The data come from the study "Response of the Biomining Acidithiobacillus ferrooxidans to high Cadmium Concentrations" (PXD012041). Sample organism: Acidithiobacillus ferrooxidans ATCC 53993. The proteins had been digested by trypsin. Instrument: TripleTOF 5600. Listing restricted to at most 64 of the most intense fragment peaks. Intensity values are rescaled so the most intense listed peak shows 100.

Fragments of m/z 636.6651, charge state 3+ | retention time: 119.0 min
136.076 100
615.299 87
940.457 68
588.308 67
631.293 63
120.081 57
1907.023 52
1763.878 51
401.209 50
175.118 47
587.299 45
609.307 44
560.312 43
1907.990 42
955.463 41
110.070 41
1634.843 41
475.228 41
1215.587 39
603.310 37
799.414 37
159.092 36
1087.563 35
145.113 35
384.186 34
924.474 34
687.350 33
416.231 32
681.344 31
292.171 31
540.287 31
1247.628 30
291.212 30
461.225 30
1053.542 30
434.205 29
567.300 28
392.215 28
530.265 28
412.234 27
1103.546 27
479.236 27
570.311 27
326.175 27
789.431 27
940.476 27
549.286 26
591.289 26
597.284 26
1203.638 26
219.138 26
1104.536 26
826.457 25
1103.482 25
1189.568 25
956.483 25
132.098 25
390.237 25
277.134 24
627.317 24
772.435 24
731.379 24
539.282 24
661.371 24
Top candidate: (itraq4)-EGSGLVRFEQLFPER
Confidence: confident
Modifications: an iTRAQ 4-plex tag on the N-terminus
Monoisotopic mass: 1907.0023 Da
Mass error: -15.1 ppm
Matched intensity: 26%
Cleavages seen: 7 of 14
Protein match: 1-deoxy-D-xylulose-5-phosphate synthase (dxs, A0A2W1KL12)
Observed mass: 1906.973 Da
Explained peaks:
b5: 588.308
immonium F: 120.081
y3: 401.209
y1: 175.118
a5: 560.312
precursor: 1907.990
y14: 1634.843
b4: 475.228
y3-NH3: 384.186
b10: 1247.628
y4-H2O: 530.265
b5-H2O: 570.311
y6: 789.431
y9-H2O: 1203.638
b7-NH3: 826.457
y5: 661.371